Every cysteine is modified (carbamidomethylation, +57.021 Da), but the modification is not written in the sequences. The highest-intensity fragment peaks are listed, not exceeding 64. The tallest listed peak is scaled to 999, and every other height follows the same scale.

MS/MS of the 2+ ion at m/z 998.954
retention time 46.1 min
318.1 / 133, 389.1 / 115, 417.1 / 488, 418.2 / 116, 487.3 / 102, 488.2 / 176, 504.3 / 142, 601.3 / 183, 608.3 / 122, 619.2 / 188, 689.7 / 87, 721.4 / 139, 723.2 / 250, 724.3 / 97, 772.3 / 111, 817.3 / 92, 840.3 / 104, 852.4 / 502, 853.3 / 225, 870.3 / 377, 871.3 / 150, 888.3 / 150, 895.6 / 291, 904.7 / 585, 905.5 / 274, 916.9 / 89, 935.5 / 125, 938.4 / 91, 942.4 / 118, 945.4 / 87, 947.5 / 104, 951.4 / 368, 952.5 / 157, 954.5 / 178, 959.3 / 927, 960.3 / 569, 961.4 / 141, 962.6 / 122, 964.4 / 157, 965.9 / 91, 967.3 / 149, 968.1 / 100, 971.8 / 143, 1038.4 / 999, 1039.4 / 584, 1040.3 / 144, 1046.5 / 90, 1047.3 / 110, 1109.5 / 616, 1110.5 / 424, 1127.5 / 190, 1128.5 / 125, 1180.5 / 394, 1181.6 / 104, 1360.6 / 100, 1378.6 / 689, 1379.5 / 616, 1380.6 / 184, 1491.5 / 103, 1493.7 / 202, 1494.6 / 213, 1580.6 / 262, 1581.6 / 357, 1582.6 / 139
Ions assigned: 608.3 (y6) | 723.2 (y7) | 852.4 (y8) | 951.4 (y9) | 1038.4 (y10) | 1109.5 (y11) | 1180.5 (y12) | 1378.6 (y14) | 689.7 (y14++) | 1493.7 (y15) | 1580.6 (y16) | 840.3 (y17++) | 904.7 (y18++) | 318.1 (b2) | 417.1 (b3) | 504.3 (b4) | 619.2 (b5) | 817.3 (b7) | 888.3 (b8) | 959.3 (b9) | 1046.5 (b10) | 1360.6 (y14-H2O) | 487.3 (b4-NH3) | 870.3 (b8-H2O) | 942.4 (b9-NH3) | 1127.5 (b11-H2O) | 389.1 (a3) | 418.2 (b3 isotope) | 724.3 (y7 isotope) | 853.3 (y8 isotope) | 952.5 (y9 isotope) | 960.3 (b9 isotope) | 1039.4 (y10 isotope) | 1110.5 (y11 isotope) | 1181.6 (y12 isotope) | 1379.5 (y14 isotope) | 1494.6 (y15 isotope)
Peptide: [+42.0106]-M[+15.9949]QVSDPTAASVEDTSSSVK
Certainty: secure
Intensity explained: 74%
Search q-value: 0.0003

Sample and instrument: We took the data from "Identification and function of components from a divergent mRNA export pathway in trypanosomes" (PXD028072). The sample was obtained from Trypanosoma cruzi Dm28c. Conditions of this sample: strain: Dm28c; treatment: pull-down bait TcSub2. Cleaved with trypsin. MS/MS acquired on LTQ Orbitrap XL ETD. Fragments were measured at unit resolution, so match them within 0.5 m/z.